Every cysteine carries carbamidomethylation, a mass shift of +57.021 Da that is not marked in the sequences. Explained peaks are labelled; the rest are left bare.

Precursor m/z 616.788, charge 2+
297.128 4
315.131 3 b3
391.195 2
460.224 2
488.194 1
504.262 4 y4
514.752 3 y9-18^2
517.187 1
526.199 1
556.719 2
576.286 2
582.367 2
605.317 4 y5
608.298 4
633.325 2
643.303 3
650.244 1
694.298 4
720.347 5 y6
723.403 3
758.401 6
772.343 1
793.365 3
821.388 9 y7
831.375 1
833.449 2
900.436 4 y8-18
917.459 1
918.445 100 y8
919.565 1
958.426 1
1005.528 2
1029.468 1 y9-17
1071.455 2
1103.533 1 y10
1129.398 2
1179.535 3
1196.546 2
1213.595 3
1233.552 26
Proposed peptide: EGQPTDTLDEK
Assignment confidence: very strong, 99%
Also possible: nothing close
Formula: C50H81N13O23; Calculated mass: 1231.5568 Da; Explained intensity: 59%; Cleavages seen: 6 of 10; Measured neutral mass: 1231.561 Da; Residues the ladder does not order: G2-Q3, L8-K11

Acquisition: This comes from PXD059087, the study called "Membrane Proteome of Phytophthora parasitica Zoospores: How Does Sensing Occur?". The sample was taken from Phytophthora nicotianae. Sample conditions: material: zoospore flagella membrane fraction; time: zoospore stage; medium: V8 liquid medium, then 2% water agar for 7 days, zoospores released in water; extract: membrane-enriched (Mem-PER), SDS-PAGE gel band in-gel tryptic digest. Protease used: trypsin. These spectra were measured on timsTOF Pro.